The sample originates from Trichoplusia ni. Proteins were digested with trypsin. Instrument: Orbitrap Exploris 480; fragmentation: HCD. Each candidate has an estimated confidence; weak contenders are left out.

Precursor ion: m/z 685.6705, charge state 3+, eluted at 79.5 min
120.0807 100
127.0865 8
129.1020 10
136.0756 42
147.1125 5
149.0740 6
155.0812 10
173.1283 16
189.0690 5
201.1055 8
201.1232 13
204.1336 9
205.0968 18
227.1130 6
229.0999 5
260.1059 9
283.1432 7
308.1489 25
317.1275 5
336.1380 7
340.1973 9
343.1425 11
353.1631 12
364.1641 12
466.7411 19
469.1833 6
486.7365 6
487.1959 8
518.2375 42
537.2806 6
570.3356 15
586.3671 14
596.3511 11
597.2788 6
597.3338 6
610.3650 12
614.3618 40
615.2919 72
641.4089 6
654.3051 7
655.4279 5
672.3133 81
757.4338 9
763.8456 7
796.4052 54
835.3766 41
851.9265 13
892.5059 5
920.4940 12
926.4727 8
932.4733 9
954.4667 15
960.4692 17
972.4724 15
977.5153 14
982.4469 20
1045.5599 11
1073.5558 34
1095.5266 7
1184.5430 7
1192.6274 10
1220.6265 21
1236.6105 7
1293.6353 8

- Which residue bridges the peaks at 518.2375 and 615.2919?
  A residue mass of 97.0528, that of proline (P), matches the observed gap of 97.0544.

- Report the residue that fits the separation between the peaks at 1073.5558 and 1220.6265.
  The gap is 147.0707, which matches phenylalanine (F), residue mass 147.0684.

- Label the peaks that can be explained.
  imm(F) 120.0807
internal-GP-CO 127.0865
y1-H2O 129.1020
imm(Y) 136.0756
y1 147.1125
internal-GP 155.0812
internal-GM 189.0690
y2 204.1336
b2 205.0968
internal-MQ 260.1059
y6^2+ 308.1489
internal-GMQ 317.1275
b3 336.1380
y3 364.1641
internal-PPGC(cam)G 469.1833
y5 518.2375
b10^2+ 537.2806
internal-PSRGVL 610.3650
y6 615.2919
y7 672.3133
y15^2+ 796.4052
y8 835.3766
y16-NH3^2+ 851.9265
a9 932.4733
y18^2+ 954.4667
b9 960.4692
y9 982.4469
a10 1045.5599
b10 1073.5558
y10 1095.5266
a11 1192.6274
b11 1220.6265

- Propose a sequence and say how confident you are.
  FGMQPSRGVLFYGPPGC(cam)GK - very strong, 99%

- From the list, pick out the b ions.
  b2, b3, b9, b10 and b11.

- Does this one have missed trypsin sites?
  After R7; 1 in total.

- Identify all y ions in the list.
  y1, y2, y3, y5, y6, y7, y8, y9, y10, y15 and y18.